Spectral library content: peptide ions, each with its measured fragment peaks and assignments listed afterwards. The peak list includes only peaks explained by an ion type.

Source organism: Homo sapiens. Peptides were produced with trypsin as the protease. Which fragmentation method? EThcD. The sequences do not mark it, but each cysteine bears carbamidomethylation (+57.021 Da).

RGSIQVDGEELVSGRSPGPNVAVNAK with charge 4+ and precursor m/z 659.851
231.157 [40%] c2+
486.280 [34%] z5+
559.332 [49%] c5+
597.330 [29%] z12++
669.357 [43%] z14++
699.392 [35%] z7+
775.433 [67%] z16++
800.925 [59%] c15++
839.955 [50%] z17++
959.490 [42%] c9+
970.006 [33%] c19++
990.507 [34%] z20++
998.508 [33%] y20++
999.010 [50%] y20++ isotope
1037.551 [47%] z11+
1040.034 [56%] z21++
1076.558 [51%] c21++
1088.534 [88%] c10+
1112.077 [45%] y22++
1161.612 [65%] c23++
1204.121 [42%] z24++
1204.623 [79%] z24++ isotope
1218.634 [42%] c24++
1219.135 [100%] c24++ isotope
1254.150 [79%] c25++
1444.739 [33%] c14+
Chance of being right: 0.98

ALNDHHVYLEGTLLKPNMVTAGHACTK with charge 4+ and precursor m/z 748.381
568.285 [100%] c5+
600.269 [20%] z5+
699.842 [39%] z13++
705.344 [18%] c6+
756.384 [14%] z14++
797.424 [19%] c14++
812.926 [14%] z15++
863.450 [16%] z16++
954.478 [18%] c26+++
967.019 [17%] c17++
967.474 [15%] c8+
1013.023 [17%] z19++
1013.526 [24%] z19++ isotope
1059.485 [17%] z10+
1082.075 [28%] c19++
1132.598 [15%] c20++
1144.090 [18%] z21++
1196.628 [39%] c22++
1212.620 [74%] z22++
1265.157 [58%] c23++
1300.676 [33%] c24++
1338.662 [15%] z24++
1339.166 [42%] z24++ isotope
1367.673 [14%] c12+
1380.689 [41%] c25++
1398.677 [16%] z13+
1399.682 [16%] z13+H+
1593.840 [37%] c14+
Chance of being right: 0.99

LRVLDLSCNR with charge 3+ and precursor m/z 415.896
201.124 [7%] internal LS
268.616 [8%] y4++
287.219 [38%] c2+
355.732 [9%] b6++
386.288 [21%] c3+
399.248 [7%] b7++
409.893 [14%] p-H2O+++
430.205 [5%] y7-H2O++
449.194 [15%] y3+
499.373 [27%] c4+
520.207 [9%] z4+
536.226 [14%] y4+
558.790 [19%] z9++
633.291 [36%] z5+
710.457 [6%] b6+
727.483 [20%] c6+
748.318 [20%] z6+
814.516 [33%] c7+
861.402 [26%] z7+
960.470 [39%] z8+
974.546 [23%] c8+
976.489 [6%] y8+
1088.589 [100%] c9+
1117.579 [15%] z9+H+
Chance of being right: 0.99